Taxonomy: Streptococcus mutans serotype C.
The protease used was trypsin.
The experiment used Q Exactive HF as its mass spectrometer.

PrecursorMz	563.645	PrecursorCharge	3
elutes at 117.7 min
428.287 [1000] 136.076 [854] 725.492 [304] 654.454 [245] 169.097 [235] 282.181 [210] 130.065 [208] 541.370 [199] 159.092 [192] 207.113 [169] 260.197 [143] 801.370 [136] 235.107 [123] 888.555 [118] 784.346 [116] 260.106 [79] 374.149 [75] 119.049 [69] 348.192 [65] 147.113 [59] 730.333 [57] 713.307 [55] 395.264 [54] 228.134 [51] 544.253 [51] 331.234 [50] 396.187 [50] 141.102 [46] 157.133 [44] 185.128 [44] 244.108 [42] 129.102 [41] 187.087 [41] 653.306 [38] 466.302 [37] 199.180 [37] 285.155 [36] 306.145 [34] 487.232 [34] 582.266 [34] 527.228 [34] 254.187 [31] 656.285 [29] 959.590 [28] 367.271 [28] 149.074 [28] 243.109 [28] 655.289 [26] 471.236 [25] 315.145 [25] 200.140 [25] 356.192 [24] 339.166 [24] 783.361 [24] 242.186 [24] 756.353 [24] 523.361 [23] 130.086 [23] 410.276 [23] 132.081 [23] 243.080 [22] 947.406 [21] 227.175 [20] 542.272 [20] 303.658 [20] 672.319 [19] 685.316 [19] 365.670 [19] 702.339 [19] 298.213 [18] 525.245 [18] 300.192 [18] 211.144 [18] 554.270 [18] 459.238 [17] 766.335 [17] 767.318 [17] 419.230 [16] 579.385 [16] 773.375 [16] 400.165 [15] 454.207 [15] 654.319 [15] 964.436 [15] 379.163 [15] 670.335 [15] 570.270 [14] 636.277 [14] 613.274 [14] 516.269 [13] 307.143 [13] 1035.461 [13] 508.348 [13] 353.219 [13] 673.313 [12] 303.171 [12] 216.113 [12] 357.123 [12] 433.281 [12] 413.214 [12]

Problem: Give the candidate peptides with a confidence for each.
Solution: MQNLGWAYALIPAIK
Estimated probability: 99%

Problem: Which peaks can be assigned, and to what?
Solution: 129.102 y1-H2O; 130.086 y1-NH3; 136.076 Imm-Y; 141.102 internal-PA-CO; 147.113 y1; 157.133 internal-AL-CO; 159.092 Imm-W; 169.097 internal-PA; 185.128 internal-AL; 199.180 internal-LI-CO; 200.140 internal-NL-CO; 207.113 internal-AY-CO; 211.144 internal-IP; 216.113 internal-GW-CO; 227.175 internal-LI; 228.134 internal-NL; 235.107 internal-AY; 242.186 y2-H2O; 243.080 b2-NH3; 243.109 internal-QN; 244.108 internal-GW; 260.106 b2; 260.197 y2; 282.181 internal-IPA; 285.155 internal-NLG; 298.213 internal-ALI; 306.145 internal-AYA; 315.145 internal-GWA; 331.234 y3; 348.192 internal-YAL; 356.192 internal-QNL; 357.123 b3-NH3; 374.149 b3; 395.264 internal-ALIP; 410.276 y4-H2O; 413.214 internal-QNLG; 419.230 internal-AYAL; 428.287 y4; 459.238 a4; 471.236 internal-NLGW; 487.232 b4; 527.228 b5-NH3; 541.370 y5; 544.253 b5; 654.454 y6; 702.339 a6; 713.307 b6-NH3; 725.492 y7; 730.333 b6; 773.375 a7; 783.361 b7-H2O; 784.346 b7-NH3; 801.370 b7; 888.555 y8; 947.406 b8-NH3; 959.590 y9; 964.436 b8

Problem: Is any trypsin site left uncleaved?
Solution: Zero.

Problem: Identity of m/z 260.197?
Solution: Peak at m/z 260.197, assigned y2: the last 2 residues (IK), charge 1+.